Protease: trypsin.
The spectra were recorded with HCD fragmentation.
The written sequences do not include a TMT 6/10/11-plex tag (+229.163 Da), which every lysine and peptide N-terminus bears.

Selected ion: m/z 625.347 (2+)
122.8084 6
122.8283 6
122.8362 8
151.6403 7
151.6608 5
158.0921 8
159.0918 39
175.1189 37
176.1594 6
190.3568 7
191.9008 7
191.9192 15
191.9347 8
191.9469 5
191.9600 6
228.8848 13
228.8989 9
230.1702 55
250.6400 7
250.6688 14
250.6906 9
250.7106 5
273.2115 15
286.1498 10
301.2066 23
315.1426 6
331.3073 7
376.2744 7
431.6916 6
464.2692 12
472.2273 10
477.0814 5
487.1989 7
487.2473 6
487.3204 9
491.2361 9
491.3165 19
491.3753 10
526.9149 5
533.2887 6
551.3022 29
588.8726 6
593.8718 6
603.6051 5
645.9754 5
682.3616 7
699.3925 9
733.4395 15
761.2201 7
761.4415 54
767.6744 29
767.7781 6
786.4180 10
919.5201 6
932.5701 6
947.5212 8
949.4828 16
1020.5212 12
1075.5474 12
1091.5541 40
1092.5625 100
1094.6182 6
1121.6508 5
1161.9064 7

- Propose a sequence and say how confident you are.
    AYSPLWQR | 99%

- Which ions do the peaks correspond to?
  230.1702 -> cleaved tag, 761.4415 -> b5, 159.0918 -> W immonium, 175.1189 -> y1, 551.3022 -> b3, 301.2066 -> b1, 949.4828 -> y7, 733.4395 -> a5, 273.2115 -> a1, 464.2692 -> b2, 472.2273 -> y3-NH3, 786.4180 -> y6, 286.1498 -> y2-NH3, 699.3925 -> y5, 947.5212 -> b6, 158.0921 -> y1-NH3, 682.3616 -> y5-NH3, 919.5201 -> a6, 533.2887 -> b3-H2O

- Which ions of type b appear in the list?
  b1, b2, b3, b5 and b6.